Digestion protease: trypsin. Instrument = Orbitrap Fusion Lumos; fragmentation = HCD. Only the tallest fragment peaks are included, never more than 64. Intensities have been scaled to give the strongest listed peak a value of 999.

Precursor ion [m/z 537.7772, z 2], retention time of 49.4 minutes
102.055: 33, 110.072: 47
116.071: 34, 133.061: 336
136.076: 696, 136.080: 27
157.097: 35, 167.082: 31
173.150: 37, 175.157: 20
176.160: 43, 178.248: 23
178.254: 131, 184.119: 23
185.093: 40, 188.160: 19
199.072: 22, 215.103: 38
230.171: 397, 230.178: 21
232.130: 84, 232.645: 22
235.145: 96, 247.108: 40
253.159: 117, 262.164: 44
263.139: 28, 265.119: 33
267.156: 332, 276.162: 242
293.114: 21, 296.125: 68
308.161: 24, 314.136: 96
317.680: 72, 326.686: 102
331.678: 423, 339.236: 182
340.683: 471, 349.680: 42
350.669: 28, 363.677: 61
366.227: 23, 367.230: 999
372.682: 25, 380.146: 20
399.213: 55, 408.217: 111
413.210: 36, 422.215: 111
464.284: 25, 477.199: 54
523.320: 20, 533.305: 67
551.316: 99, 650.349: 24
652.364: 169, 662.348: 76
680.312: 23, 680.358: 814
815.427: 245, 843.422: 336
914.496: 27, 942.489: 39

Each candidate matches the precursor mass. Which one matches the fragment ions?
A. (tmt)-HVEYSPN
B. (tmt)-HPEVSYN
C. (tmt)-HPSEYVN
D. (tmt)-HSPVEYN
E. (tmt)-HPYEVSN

The answer is C.

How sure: very high
Ion assignments:
102.055: immonium E
110.072: immonium H
133.061: y1
136.076: immonium Y
157.097: internal PS-CO
167.082: internal PS-H2O
185.093: internal PS
215.103: y2-NH3
230.171: intact tag
232.130: y2
235.145: internal YV-CO
263.139: internal YV
265.119: internal EY-CO
293.114: internal EY
296.125: internal PSE-H2O
314.136: internal PSE
331.678: b4-H2O^2+
339.236: a1
340.683: b4^2+
367.230: b1
380.146: internal SEY
413.210: b5-H2O^2+
422.215: b5^2+
464.284: b2
477.199: internal PSEY
523.320: a3
533.305: b3-H2O
551.316: b3
652.364: a4
662.348: b4-H2O
680.358: b4
815.427: a5
843.422: b5
914.496: a6
942.489: b6